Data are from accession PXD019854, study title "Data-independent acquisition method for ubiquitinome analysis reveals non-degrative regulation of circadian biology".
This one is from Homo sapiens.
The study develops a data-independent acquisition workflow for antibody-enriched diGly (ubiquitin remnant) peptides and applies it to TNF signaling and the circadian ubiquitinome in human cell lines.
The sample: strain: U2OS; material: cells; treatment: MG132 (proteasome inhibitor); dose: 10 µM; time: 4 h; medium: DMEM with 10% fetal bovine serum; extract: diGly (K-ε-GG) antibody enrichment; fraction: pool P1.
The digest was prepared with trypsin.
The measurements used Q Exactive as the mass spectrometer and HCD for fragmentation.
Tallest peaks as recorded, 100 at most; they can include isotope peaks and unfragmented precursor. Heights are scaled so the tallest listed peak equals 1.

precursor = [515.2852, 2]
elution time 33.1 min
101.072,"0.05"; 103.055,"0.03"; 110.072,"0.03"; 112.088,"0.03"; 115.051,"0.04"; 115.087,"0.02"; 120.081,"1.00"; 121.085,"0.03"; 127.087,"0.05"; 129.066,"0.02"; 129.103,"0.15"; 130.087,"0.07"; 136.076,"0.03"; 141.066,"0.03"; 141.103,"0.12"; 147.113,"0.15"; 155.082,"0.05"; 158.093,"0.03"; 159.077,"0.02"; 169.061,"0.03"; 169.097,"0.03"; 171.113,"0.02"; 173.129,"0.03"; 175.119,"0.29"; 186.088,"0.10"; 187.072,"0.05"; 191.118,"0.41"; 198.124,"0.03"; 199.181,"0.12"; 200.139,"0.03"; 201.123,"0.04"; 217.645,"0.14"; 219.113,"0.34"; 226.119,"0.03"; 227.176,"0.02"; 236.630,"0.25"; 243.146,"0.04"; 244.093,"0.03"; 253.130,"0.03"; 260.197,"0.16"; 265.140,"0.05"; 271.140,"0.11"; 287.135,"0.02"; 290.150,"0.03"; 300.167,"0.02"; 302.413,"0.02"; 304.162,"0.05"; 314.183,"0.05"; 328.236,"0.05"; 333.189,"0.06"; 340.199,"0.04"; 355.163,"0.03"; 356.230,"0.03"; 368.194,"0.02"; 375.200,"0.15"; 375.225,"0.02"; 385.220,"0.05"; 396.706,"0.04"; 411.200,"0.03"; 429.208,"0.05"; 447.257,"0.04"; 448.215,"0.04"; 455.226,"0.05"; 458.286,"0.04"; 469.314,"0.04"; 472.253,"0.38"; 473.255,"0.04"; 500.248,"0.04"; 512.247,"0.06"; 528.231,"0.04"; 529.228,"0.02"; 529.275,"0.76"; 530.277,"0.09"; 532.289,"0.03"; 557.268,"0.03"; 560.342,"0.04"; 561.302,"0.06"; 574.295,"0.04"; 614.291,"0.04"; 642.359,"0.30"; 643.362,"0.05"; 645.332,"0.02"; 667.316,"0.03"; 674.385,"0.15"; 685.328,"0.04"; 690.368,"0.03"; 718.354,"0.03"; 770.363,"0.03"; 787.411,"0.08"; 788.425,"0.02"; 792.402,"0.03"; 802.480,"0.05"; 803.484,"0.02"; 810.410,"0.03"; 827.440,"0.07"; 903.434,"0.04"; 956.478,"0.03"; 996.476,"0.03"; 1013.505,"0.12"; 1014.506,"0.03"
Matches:
1. K(gg)PSLDDLK - fairly confident, 90%
Modified residues: a diglycine remnant of ubiquitin on K1
Formula: C44H76N12O16
Mass error: +5.5 ppm
Matched intensity: 8%
Bonds covered: 4 of 7
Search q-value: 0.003
Organism: Homo sapiens
Identified fragments:
147.11: y1 +K
260.20: y2 +L
375.23: y3 +D
690.37: y6 +SLD
340.20: b2 +K(gg)P
770.36: b6
129.10: y1-18
130.09: y1-17